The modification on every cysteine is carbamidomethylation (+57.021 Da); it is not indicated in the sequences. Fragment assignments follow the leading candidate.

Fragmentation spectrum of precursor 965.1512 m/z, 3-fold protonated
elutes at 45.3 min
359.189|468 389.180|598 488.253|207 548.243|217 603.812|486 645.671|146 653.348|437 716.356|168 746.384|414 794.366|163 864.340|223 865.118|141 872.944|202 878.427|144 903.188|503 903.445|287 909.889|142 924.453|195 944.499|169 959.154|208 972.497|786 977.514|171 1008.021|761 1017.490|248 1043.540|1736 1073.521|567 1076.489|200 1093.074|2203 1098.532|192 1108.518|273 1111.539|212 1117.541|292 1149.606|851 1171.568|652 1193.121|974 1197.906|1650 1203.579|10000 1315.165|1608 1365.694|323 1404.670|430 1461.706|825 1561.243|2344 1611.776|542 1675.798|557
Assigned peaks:
mz,ion
359.189,y3
977.514,y8
872.944,y14^2
972.497,y16^2
1008.021,y17^2
1043.540,y18^2
1093.074,y19^2
1149.606,y20^2
1193.121,y21^2
1315.165,y23^2
1365.694,y24^2
959.154,precursor-18^3
Sequence: YTDESLVAAAQLSYQYISDRFLPDK, probable, 90%
Modified residues: none
Chemical formula: C131H197N31O43
Precursor error: +4.7 ppm
Matched intensity: 30%
Observed mass: 2892.432 Da
Order taken from the database: D3-E4, A10-Q11, L12-I17, S18-L22, P23-K25

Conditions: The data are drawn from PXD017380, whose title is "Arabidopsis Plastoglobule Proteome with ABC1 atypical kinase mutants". Organism: Arabidopsis thaliana. Recorded for this sample: strain: Col-0; time: 2.5 weeks growth; medium: soil, 16 hour photoperiod. Proteins were subjected to digestion with trypsin. Analysis was carried out on Q Exactive.